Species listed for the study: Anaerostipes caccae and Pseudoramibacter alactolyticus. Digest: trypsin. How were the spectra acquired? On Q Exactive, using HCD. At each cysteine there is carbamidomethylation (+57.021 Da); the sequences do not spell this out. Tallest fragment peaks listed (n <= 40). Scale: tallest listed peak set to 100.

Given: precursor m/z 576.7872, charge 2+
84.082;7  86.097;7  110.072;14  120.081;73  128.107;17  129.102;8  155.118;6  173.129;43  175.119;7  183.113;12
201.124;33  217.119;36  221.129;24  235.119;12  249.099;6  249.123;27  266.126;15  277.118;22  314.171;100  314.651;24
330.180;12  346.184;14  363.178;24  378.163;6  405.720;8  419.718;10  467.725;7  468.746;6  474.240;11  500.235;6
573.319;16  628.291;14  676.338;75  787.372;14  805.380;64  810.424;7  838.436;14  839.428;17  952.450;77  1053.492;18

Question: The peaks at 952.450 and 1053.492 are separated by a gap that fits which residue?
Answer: Difference 101.042, in line with threonine (T) (residue mass 101.048).

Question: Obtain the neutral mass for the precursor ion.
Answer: 1151.560 Da, i.e. (m/z − 1.00728) × 2.

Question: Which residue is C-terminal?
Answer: Arginine [R].

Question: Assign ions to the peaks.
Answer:
175.119 → y1
346.184 → y3
474.240 → y4
676.338 → y6
805.380 → y7
952.450 → y8
1053.492 → y9
201.124 → b2
787.372 → y7-H2O
467.725 → y8-H2O^2+
183.113 → b2-H2O
330.180 → b3-H2O
173.129 → a2
221.129 → internal TF-CO
249.123 → internal TF
277.118 → internal FE
120.081 → Imm-F

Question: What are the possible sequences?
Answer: {"VTFETTQGNR": 0.99}

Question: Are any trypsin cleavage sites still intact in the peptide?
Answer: None were missed.